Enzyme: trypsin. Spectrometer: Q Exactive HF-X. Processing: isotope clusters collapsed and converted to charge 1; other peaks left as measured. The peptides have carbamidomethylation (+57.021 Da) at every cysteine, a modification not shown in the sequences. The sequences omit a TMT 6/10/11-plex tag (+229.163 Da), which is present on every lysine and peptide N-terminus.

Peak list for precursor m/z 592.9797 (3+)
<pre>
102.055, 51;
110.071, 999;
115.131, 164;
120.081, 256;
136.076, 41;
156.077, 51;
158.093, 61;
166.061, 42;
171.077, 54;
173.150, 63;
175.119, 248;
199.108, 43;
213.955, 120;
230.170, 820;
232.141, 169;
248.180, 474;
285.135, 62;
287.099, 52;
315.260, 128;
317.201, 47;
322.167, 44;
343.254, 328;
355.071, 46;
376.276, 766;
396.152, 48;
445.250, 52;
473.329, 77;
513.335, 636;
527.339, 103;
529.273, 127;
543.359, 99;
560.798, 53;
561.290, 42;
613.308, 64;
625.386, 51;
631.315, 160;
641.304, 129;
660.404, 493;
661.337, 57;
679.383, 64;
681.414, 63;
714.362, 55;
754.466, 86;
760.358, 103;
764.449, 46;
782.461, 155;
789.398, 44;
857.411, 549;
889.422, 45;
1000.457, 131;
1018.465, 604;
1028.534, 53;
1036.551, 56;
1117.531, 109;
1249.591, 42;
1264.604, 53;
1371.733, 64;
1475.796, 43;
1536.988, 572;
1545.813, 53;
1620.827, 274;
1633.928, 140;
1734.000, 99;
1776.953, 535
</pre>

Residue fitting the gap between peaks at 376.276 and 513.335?
Observed difference: 137.059. Matching residue: histidine (H). Residue mass: 137.059.

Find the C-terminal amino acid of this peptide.
Lysine, K.

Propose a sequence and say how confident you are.
ESNTAGNDVFHK (highly likely, 85%)

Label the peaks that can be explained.
m/z 110.07: Imm-H
m/z 230.17: whole tag
m/z 376.28: y1
m/z 513.34: y2
m/z 1018.47: b8
m/z 660.40: y3
m/z 120.08: Imm-F
m/z 1000.46: b8-H2O
m/z 1117.53: b9
m/z 661.34: b4
m/z 714.36: b5-H2O
m/z 1264.60: b10
m/z 1028.53: y7-NH3
m/z 287.10: internal GND
m/z 102.06: Imm-E
m/z 789.40: b6

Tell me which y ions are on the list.
y1, y2 and y3.

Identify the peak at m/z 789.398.
m/z 789.398 represents b6, namely the first 6 residues (ESNTAG), charge 1+.

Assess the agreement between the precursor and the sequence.
The error is -2.0 ppm, given a calculated m/z of 592.9809.

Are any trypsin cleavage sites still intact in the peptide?
Count: 0.